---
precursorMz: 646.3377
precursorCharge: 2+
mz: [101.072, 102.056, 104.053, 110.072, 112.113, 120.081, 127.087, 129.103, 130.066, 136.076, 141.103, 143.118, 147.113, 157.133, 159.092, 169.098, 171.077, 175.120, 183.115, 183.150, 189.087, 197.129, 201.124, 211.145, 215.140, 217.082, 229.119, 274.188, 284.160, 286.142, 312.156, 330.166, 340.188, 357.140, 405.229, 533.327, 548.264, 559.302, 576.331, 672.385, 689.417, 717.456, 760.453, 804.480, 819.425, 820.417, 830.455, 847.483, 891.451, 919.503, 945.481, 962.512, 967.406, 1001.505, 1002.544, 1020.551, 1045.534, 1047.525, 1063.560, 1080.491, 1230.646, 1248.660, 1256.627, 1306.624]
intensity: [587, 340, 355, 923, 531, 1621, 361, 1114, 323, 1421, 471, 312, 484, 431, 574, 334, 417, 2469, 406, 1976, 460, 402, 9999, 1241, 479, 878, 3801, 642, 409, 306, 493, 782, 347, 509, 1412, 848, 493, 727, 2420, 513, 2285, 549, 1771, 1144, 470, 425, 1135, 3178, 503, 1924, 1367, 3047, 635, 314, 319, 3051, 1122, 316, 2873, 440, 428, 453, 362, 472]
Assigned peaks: 201.124 a2, 229.119 b2, 847.483 y7, 962.512 y8, 1063.560 y9, 175.120 y1, 576.331 y4, 689.417 y5, 760.453 y6, 405.229 y3, 945.481 y8-NH3, 830.455 y7-NH3, 217.082 TD internal, 330.166 b3, 559.302 y4-NH3, 274.188 y2, 672.385 y5-NH3, 312.156 b3-H2O, 215.140 LT internal, 189.087 TD-CO internal, 197.129 LT-H2O internal, 104.053 imm M
Proposed sequence: DLTDSAIK(+43.01)MVR (good, 90%)
Modified residues: carbamylation on K8
Chemical formula: C53H94N16O19S
Mass error: +0.5 ppm
Bond coverage: 9 of 10
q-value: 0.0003
Source protein: ATP-dependent protease ATPase subunit HslU (hslU, A0A144L5S5)
Residues: 102-112

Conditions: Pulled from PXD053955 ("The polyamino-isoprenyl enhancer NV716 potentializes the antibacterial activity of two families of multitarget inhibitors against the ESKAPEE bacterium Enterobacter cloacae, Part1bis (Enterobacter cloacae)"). The analysed material came from Enterobacter cloacae. For digestion, trypsin was used. Source instrument: Q Exactive Plus. Fragments with a clear isotope pattern were recalculated as singly charged ions.